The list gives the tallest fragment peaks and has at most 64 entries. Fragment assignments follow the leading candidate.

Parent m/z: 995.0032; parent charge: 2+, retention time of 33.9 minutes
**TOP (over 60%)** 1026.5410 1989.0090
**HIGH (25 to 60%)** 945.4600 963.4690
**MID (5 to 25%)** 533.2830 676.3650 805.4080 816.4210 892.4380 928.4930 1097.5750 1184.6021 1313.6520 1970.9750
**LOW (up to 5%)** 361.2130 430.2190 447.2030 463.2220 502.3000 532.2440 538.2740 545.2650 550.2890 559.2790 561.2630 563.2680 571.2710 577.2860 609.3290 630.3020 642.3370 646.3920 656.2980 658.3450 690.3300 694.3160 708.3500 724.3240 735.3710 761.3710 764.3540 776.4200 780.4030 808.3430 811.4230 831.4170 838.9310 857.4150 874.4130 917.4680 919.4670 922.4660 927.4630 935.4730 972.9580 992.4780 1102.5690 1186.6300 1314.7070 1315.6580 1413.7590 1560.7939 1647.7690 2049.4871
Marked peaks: 1026.5410 [y(10)] | 1989.0090 [prec] | 945.4600 [b(10)-H2O] | 963.4690 [b(10)] | 805.4080 [b(8)] | 676.3650 [b(7)] | 1097.5750 [y(11)] | 1184.6021 [y(12)] | 533.2830 [y(5)] | 1313.6520 [y(13)] | 892.4380 [b(9)] | 658.3450 [b(7)-H2O] | 874.4130 [b(9)-H2O] | 430.2190 [b(5)] | 559.2790 [b(6)-H2O] | 577.2860 [b(6)] | 935.4730 [a(10)] | 780.4030 [y(15) 2+]
Possible identities:
  AALSSFVESAPPGELADVTK (confidence 90%)
Molecular formula: C88H141N21O31; Theoretical neutral mass: 1988.0102 Da; Precursor mass error: -9.2 ppm; Intensity explained: 75%; Protein match: F-actin-capping protein subunit alpha (PDIGIT_LOCUS5241, A0A9W4U9P4); Protein positions: 5-24

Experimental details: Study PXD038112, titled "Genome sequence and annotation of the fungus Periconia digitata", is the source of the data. The biological material was derived from Periconia digitata. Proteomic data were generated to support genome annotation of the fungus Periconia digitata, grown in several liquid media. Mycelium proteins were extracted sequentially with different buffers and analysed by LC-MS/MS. Conditions of this sample: strain: Y3 (CNCM I-4278); material: mycelium. Digested with trypsin. The mass spectrometer used for acquisition was timsTOF Pro.